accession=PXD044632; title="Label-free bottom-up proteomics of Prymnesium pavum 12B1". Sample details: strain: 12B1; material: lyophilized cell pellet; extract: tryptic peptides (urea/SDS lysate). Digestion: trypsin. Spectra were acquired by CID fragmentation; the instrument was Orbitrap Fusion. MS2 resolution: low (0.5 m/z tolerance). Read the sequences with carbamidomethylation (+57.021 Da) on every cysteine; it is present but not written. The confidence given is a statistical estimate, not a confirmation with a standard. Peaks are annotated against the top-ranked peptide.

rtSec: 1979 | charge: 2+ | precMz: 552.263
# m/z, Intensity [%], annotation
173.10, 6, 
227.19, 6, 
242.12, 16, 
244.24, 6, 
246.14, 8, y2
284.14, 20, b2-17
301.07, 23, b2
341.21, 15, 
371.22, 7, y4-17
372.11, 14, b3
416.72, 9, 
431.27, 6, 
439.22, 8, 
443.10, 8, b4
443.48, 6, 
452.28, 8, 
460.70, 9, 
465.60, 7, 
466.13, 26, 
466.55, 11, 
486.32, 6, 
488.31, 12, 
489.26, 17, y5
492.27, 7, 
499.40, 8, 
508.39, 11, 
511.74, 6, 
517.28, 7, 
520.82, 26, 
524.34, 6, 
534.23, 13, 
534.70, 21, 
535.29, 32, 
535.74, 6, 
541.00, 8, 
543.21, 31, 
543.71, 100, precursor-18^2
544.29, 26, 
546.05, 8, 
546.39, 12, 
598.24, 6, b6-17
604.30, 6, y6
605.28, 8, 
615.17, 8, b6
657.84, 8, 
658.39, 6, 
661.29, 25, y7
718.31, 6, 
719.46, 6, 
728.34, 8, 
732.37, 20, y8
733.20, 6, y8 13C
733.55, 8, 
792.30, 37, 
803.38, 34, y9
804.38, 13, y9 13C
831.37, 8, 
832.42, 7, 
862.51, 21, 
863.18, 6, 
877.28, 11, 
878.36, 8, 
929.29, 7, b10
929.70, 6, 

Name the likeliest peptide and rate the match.
WNAAGDTAAAR
Certainty: 0.99

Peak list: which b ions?
b2, b3, b4, b6 and b10.